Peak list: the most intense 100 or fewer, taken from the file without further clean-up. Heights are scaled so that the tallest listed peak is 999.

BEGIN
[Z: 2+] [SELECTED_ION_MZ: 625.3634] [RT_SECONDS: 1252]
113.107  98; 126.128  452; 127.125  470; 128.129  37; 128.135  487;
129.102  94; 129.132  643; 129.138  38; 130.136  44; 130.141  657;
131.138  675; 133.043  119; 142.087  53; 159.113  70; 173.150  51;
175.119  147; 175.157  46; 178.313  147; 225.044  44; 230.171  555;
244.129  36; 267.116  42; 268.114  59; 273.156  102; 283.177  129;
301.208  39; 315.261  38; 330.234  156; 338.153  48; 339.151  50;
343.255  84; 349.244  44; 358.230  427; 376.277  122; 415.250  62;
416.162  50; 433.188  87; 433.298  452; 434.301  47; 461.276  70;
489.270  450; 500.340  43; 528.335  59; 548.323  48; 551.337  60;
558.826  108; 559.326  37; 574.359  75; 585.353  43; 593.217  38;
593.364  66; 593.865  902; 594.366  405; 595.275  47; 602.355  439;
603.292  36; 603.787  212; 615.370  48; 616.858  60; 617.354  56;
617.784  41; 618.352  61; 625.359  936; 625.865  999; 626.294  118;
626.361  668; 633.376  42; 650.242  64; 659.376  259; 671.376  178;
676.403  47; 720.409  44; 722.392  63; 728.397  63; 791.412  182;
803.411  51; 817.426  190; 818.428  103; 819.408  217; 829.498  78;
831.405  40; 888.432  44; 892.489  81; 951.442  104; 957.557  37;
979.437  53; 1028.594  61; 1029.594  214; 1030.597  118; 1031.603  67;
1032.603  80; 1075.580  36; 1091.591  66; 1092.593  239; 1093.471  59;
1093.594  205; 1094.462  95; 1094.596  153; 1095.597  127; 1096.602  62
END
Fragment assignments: 625.865 is precursor++ M+1; 625.359 is precursor++; 131.138 is reporter ion; 626.361 is precursor++ M+2; 130.141 is reporter ion; 129.132 is reporter ion; 230.171 is tag ion; 128.135 is reporter ion; 127.125 is reporter ion; 126.128 is reporter ion; 433.298 is y2+; 358.230 is b1+; 817.426 is b6+; 330.234 is a1+; 376.277 is y1+; 818.428 is b6+ M+1; 892.489 is y7+; 722.392 is y5+; 415.250 is b2+; 528.335 is b3+; 615.370 is b4+; 548.323 is y3+; 434.301 is y2+ M+1; 130.136 is reporter ion; 500.340 is a3+; 129.138 is reporter ion; 128.129 is reporter ion
Top hit: [+229.1629]-QGLSSN[+0.9840]GK[+229.1629] - 50%; [+229.1629]-QGISSN[+0.9840]GK[+229.1629] - 50%

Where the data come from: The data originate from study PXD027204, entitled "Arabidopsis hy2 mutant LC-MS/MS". The sample is from Arabidopsis thaliana. Protease for the digest: trypsin. Mass spectrometer: Orbitrap Fusion Lumos. Fragmentation method: HCD.